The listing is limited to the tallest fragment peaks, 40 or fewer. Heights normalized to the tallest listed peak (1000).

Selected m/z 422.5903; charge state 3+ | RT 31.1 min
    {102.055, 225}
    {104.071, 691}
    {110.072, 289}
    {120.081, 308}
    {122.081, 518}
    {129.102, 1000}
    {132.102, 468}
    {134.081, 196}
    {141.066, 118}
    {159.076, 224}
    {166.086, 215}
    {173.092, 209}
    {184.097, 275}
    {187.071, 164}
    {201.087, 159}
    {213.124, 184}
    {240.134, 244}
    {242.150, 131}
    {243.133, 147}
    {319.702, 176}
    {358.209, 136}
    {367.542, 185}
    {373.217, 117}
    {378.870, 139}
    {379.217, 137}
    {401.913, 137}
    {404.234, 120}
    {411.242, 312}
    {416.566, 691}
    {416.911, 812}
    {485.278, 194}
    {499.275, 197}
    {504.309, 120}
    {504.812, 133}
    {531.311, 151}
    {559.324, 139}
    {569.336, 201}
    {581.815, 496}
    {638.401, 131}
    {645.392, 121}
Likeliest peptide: KELEKHKIQL, 0.90
Mods: none; Calculated monoisotopic mass: 1264.7503 Da; Bonds covered: 4 of 9; Protein match: Dynactin subunit 1 (DCTN1, Q14203); Protein positions: 246-255; Observed mass: 1264.749 Da
Peak assignments: imm(E) (102.055); imm(H) (110.072); y1 (132.102); b2-18 (240.134); y2-18 (242.150); y2-17 (243.133); y5^2 (319.702); precursor-17^3 (416.911); y8^2 (504.812); b9-17^2 (559.324); y9^2 (569.336); y5 (638.401)

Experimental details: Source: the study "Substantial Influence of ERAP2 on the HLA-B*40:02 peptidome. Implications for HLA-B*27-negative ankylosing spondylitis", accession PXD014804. The sample was prepared from Homo sapiens. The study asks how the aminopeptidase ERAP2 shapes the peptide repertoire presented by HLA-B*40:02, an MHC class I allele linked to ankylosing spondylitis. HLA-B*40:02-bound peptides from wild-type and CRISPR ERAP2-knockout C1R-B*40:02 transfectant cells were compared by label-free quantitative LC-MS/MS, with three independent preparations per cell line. Sample conditions: strain: HMy2.C1R transfected with HLA-B*40:02; material: B lymphoblastoid cells; extract: HLA class I-bound peptides (W6/32 immunoaffinity, acid elution). Data were acquired on peptides that had not been treated with a protease. Measured on Q Exactive (HCD).